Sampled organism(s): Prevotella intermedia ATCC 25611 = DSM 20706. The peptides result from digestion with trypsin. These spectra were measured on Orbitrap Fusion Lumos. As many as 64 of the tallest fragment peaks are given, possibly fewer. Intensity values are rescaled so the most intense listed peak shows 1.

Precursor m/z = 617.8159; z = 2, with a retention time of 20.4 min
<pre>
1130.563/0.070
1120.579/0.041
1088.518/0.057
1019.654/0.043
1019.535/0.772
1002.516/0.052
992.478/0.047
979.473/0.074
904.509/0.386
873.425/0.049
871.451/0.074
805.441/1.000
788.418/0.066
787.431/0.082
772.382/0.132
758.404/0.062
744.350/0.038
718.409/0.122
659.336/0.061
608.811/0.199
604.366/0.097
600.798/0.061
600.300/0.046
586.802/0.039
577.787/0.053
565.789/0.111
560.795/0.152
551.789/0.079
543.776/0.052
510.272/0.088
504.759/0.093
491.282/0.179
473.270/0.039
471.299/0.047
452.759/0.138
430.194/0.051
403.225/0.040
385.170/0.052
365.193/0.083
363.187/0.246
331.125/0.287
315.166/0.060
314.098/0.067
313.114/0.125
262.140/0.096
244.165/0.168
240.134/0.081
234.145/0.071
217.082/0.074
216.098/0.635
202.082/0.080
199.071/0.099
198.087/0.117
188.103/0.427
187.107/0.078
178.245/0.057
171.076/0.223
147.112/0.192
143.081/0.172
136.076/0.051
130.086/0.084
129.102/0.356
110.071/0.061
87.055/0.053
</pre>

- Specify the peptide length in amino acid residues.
  Length: 11 residues.

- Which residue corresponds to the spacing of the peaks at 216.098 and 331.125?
  Measured gap 115.027 versus residue mass 115.027: a match to aspartate (D).

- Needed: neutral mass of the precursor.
  1233.617 Da, found by subtracting 1.00728 from the m/z and multiplying the difference by 2.

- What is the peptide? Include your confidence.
  NTDVSNLKTDK
Confidence: 99%

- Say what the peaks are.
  [(87.055, "a1"), (129.102, "y1-H2O"), (130.086, "y1-NH3"), (147.112, "y1"), (187.107, "internal VS"), (188.103, "a2"), (198.087, "b2-H2O"), (199.071, "b2-NH3"), (202.082, "internal SN"), (216.098, "b2"), (217.082, "internal TD"), (262.140, "y2"), (313.114, "b3-H2O"), (314.098, "b3-NH3"), (315.166, "internal SNL"), (331.125, "b3"), (363.187, "y3"), (403.225, "y7 2+"), (430.194, "b4"), (452.759, "y8 2+"), (473.270, "y4-H2O"), (491.282, "y4"), (510.272, "y9 2+"), (551.789, "y10-H2O 2+"), (560.795, "y10 2+"), (604.366, "y5"), (608.811, "p-H2O 2+"), (718.409, "y6"), (744.350, "b7"), (787.431, "y7-H2O"), (788.418, "y7-NH3"), (805.441, "y7"), (904.509, "y8"), (1002.516, "y9-NH3"), (1019.535, "y9"), (1088.518, "b10"), (1120.579, "y10")]

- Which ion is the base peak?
  The peak at m/z 805.441 is assigned to y7, which represents the last 7 residues (SNLKTDK), charge 1+.